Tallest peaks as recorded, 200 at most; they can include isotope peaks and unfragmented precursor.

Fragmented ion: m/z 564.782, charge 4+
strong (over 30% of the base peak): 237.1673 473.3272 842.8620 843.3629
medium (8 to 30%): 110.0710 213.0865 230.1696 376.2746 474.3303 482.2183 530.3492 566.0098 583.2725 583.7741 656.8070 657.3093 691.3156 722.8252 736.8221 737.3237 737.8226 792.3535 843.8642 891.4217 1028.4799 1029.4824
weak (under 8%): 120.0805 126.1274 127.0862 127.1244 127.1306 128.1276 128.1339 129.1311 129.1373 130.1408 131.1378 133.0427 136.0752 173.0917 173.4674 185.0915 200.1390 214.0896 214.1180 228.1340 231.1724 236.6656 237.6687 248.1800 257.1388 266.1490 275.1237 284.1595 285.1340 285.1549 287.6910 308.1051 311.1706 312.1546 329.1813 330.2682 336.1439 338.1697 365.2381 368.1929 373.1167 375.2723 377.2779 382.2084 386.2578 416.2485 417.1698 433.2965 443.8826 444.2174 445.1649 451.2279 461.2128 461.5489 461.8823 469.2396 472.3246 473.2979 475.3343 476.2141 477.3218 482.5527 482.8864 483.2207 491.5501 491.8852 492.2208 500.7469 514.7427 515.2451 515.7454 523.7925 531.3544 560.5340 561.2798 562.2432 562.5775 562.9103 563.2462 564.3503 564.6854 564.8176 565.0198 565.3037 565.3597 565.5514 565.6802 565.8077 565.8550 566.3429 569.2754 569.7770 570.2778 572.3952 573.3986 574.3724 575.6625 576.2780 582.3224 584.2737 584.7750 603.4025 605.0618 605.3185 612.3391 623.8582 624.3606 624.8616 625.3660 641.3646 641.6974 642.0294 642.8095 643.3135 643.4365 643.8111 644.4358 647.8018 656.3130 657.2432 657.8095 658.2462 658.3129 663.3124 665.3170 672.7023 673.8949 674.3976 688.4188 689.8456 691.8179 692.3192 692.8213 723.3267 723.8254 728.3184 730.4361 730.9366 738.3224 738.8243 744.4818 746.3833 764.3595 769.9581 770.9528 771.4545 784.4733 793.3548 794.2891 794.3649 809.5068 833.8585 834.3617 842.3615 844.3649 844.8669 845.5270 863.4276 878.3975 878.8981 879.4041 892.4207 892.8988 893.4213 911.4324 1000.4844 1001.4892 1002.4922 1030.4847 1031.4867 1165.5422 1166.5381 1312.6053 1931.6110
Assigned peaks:
m/z 473.33: y2
m/z 842.86: b11 2+
m/z 843.36: b11 2+ isotope
m/z 237.17: y2 2+
m/z 376.27: y1
m/z 736.82: b9 2+
m/z 474.33: y2 isotope
m/z 843.86: b11 2+ 2nd isotope
m/z 1028.48: b6
m/z 737.32: b9 2+ isotope
m/z 656.81: b8 2+
m/z 583.27: b7 2+
m/z 110.07: immonium H
m/z 891.42: b5
m/z 213.09: internal PD
m/z 583.77: b7 2+ isotope
m/z 1029.48: b6 isotope
m/z 657.31: b8 2+ isotope
m/z 230.17: intact tag
m/z 792.35: b4
m/z 737.82: b9 2+ 2nd isotope
m/z 562.24: b11 3+
m/z 237.67: y2 2+ isotope
m/z 844.36: b11 2+ 3rd isotope
m/z 127.13: reporter ion
m/z 562.58: b11 3+ isotope
m/z 892.42: b5 isotope
m/z 514.74: b6 2+
m/z 657.81: b8 2+ 2nd isotope
m/z 126.13: reporter ion
m/z 128.13: reporter ion
m/z 129.13: reporter ion
m/z 377.28: y1 isotope
m/z 128.13: reporter ion
m/z 562.91: b11 3+ 2nd isotope
m/z 127.12: reporter ion
m/z 584.27: b7 2+ 2nd isotope
m/z 1030.48: b6 2nd isotope
m/z 793.35: b4 isotope
m/z 120.08: immonium F
m/z 131.14: reporter ion
m/z 129.14: reporter ion
m/z 130.14: reporter ion
m/z 373.12: internal C[+57.0215]PD
m/z 738.32: b9 2+ 3rd isotope
m/z 133.04: immonium C(cam)
m/z 515.25: b6 2+ isotope
m/z 572.40: y3
m/z 491.89: b9 3+ isotope
m/z 475.33: y2 2nd isotope
m/z 491.55: b9 3+
m/z 308.11: internal FC[+57.0215]
m/z 1000.48: a6
m/z 285.13: internal HF
m/z 576.28: b2
m/z 584.78: b7 2+ 3rd isotope
m/z 1166.54: b7 isotope
m/z 563.25: b11 3+ 3rd isotope
m/z 185.09: internal PD-CO
m/z 445.16: internal HFC[+57.0215]
m/z 1001.49: a6 isotope
m/z 515.75: b6 2+ 2nd isotope
m/z 1165.54: b7
m/z 663.31: b3
m/z 764.36: a4
m/z 214.09: internal PD isotope
m/z 863.43: a5
m/z 312.15: internal PDV
m/z 492.22: b9 3+ 2nd isotope
m/z 257.14: internal HF-CO
m/z 1031.49: b6 3rd isotope
m/z 573.40: y3 isotope
m/z 275.12: internal HH
m/z 416.25: b1
m/z 833.86: b11-H2O 2+
m/z 893.42: b5 2nd isotope
m/z 784.47: y5
m/z 794.36: b4 2nd isotope
m/z 1312.61: b8
m/z 231.17: intact tag isotope
m/z 658.31: b8 2+ 3rd isotope
m/z 647.80: b8-H2O 2+
m/z 834.36: b11-H2O 2+ isotope
m/z 1002.49: a6 2nd isotope
Peptide candidates:
1) [+229.1629]-WC[+57.0215]SEVHHFC[+57.0215]PDVPK[+229.1629], confident, 99%
Calculated monoisotopic mass: 2255.1022 Da | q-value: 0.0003 | Neutral mass: 2255.099 Da

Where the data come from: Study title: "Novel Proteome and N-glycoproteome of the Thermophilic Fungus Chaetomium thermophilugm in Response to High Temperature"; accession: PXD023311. Origin (species): Thermochaetoides thermophila. Conditions of this sample: strain: CGMCC 3.17990; material: mycelium; medium: CCM medium; time: 3 days growth; temperature: 30, 50 and 55 °C mixed in one TMT set; fraction: 4. Cleavage enzyme: trypsin. Fragmentation was carried out by HCD, with Q Exactive Plus as the instrument.